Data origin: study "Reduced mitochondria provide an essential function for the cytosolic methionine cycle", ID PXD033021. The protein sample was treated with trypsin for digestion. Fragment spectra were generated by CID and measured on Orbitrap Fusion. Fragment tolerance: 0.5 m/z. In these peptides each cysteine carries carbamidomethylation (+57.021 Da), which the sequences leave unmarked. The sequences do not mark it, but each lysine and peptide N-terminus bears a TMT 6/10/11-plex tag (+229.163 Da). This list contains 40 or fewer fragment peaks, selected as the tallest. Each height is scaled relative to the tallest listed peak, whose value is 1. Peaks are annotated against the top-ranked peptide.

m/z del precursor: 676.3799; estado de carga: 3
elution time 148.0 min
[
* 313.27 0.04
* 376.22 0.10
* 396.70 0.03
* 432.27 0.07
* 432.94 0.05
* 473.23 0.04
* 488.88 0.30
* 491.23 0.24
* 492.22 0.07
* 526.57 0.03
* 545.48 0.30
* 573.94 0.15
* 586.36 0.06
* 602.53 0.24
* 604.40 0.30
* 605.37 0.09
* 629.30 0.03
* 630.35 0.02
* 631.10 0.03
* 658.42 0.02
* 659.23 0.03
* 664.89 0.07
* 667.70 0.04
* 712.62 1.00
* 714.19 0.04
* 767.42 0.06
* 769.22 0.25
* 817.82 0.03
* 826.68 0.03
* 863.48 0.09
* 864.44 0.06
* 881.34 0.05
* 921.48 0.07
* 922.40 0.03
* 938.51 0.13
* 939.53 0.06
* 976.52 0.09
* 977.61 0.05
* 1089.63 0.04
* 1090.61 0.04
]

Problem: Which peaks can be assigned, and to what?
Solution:
- 376.22: y1 +K
- 491.23: y2 +D
- 604.40: y3 +L
- 767.42: y4 +Y
- 881.34: y5 +N
- 938.51: y6 +G
- 629.30: b4
- 863.48: b6 +YA
- 976.52: b7 +L
- 488.88: b7(2+)
- 1089.63: b8 +L
- 545.48: b8(2+)
- 712.62: b11(2+) +GNY
- 769.22: b12(2+) +L
- 473.23: y2-H2O
- 586.36: y3-H2O
- 921.48: y6-NH3
- 573.94: b9(2+) or y8-H2O(2+)
- 492.22: y2 iso1
- 605.37: y3 iso1
- 922.40: y6-NH3 iso1
- 939.53: y6 iso1
- 977.61: b7 iso1
- 1090.61: b8 iso1

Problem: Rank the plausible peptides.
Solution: ADNVYALLGNYLDK
Match probability: 0.99
Could also be: -

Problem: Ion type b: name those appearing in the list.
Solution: b4, b6, b7, b8, b11 and b12.

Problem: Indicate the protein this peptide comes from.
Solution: Uncharacterized protein (PAPYR_5081, A0ABQ8UQP4), residues 23 to 36.

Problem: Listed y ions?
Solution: y1, y2, y3, y4, y5 and y6.